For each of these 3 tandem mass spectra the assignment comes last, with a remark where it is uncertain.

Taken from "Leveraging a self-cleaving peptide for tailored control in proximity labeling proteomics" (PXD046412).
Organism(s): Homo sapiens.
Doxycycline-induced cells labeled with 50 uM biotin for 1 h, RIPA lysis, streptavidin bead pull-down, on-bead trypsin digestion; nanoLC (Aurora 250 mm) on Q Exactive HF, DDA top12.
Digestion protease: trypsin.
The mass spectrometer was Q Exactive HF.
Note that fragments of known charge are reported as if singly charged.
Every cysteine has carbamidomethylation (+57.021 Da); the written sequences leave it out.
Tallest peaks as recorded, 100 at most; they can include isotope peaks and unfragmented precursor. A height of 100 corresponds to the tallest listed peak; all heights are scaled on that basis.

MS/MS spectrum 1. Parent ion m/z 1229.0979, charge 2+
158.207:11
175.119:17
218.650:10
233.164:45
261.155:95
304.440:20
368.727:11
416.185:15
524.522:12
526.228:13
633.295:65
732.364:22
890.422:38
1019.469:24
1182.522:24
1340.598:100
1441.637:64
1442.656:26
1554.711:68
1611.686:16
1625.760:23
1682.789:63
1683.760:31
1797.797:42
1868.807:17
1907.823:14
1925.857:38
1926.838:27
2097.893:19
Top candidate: unknown
Neutral mass: 2456.181 Da

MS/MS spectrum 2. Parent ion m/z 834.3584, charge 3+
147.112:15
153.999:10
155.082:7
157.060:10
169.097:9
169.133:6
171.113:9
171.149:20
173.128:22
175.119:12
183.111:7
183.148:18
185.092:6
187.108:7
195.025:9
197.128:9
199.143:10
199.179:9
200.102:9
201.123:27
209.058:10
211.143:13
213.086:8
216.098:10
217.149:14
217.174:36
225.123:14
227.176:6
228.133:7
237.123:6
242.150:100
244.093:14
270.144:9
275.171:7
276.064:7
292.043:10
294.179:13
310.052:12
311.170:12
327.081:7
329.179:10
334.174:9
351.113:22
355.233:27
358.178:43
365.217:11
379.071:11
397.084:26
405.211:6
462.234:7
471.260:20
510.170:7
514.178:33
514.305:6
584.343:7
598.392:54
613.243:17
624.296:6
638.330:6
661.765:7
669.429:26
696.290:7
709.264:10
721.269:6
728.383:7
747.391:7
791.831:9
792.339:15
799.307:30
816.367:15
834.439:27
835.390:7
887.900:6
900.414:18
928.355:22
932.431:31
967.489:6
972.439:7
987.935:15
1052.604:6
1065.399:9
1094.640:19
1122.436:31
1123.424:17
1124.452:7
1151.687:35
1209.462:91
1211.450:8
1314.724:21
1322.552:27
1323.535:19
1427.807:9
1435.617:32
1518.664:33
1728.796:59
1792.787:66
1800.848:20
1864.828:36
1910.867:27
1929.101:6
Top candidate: unknown
Neutral mass: 2500.053 Da

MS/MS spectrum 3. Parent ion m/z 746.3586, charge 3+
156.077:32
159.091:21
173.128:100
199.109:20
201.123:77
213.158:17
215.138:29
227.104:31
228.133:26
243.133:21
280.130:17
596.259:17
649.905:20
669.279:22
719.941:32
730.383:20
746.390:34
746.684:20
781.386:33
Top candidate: SLMYWMTVQYDNM(+15.99)GRVVK
Probability: 0.25
Runners-up: SLMYWM(+15.99)TVQYDNMGRVVK, 0.20; SLM(+15.99)YWMTVQYDNMGRVVK, 0.10
Neutral mass: 2236.054 Da
Marked peaks (first sequence): y3++ at 173.128; b2 at 201.123; imm. W at 159.091